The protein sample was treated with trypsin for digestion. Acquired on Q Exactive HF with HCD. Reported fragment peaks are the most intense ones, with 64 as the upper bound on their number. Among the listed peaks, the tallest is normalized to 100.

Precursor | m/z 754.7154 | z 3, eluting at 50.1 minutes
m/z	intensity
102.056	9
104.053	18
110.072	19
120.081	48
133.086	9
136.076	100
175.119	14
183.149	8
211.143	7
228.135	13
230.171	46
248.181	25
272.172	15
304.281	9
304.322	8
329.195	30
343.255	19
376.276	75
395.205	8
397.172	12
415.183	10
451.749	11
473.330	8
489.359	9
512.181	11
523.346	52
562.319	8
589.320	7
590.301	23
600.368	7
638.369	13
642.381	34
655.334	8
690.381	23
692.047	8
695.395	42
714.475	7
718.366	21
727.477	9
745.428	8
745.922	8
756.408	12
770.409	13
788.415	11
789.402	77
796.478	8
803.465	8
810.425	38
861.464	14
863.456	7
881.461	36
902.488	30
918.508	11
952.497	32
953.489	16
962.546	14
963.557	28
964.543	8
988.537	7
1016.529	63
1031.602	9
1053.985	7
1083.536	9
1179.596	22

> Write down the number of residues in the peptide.
Peptide length = 16 residues.

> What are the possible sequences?
#1 (+229.16)-LN(+0.98)MEAINYMAADGDFK(+229.16) [95%]

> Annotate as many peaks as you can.
102.056  immonium E
104.053  immonium M
120.081  immonium F
136.076  immonium Y
228.135  int. IN
230.171  intact tag
343.255  b1
376.276  y1
523.346  y2
589.320  b3
638.369  y3
695.395  y4
718.366  b4
789.402  b5
810.425  y5
863.456  y6-H2O
881.461  y6
902.488  b6
952.497  y7
988.537  a7
1016.529  b7
1083.536  y8
1179.596  b8

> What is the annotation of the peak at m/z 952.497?
m/z 952.497, ion y7, the last 7 residues (AADGDFK), charge 1+.